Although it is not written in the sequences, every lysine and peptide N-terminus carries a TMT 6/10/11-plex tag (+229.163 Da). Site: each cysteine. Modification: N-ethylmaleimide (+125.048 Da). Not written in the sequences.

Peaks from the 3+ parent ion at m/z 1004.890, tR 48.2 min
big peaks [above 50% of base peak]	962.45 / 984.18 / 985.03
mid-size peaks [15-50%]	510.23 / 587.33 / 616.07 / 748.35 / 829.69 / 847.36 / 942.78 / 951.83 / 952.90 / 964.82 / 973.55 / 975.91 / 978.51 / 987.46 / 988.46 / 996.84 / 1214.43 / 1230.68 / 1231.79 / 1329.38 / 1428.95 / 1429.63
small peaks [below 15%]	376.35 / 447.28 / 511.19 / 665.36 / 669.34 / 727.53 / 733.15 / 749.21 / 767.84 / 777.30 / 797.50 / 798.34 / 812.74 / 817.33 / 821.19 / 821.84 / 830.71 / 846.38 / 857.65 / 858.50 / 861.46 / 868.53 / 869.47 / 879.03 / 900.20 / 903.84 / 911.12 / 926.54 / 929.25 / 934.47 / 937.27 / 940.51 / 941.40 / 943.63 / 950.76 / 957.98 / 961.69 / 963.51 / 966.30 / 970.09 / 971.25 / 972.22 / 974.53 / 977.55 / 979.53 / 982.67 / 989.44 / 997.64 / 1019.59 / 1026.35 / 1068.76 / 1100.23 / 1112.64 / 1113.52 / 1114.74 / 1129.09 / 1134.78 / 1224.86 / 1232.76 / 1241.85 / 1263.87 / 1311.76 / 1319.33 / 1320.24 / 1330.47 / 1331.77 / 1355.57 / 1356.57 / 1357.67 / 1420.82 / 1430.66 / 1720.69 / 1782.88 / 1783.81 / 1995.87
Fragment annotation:
- y1, 376.35
- y5(2+), 510.23
- b4, 587.33
- y7(2+), 616.07
- y8(2+), 665.36
- b11-H2O(2+), 669.34
- b6, 797.50
- y11(2+), 829.69
- b7, 868.53
- b16(2+), 940.51
- b9, 1112.64
- y7, 1230.68
- y8-H2O, 1311.76
- b11, 1355.57
- b15, 1782.88
Candidate: QAGTPLAEDQDQSLVPDKEGVK
Confidence in the match: 0.99
PTMs: only the fixed ones; Chemical formula: C122[13C]12H221N30[15N]3O44; Explained intensity: 15%; Protein: Protein FAM193A (Fam193a, Q3UMC7); Precursor neutral mass: 3011.648 Da; Residues the ladder does not order: Q1-T4, P5-L6, E8-D9, Q10-D11, Q12-L14, K18-V21

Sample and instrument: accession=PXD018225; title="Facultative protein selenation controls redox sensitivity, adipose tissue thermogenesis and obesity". This sample is of Mus musculus origin. Proteins were proteolysed with trypsin. Instrument: LTQ Orbitrap Velos, CID. The fragment scans are low resolution (about ±0.5 m/z).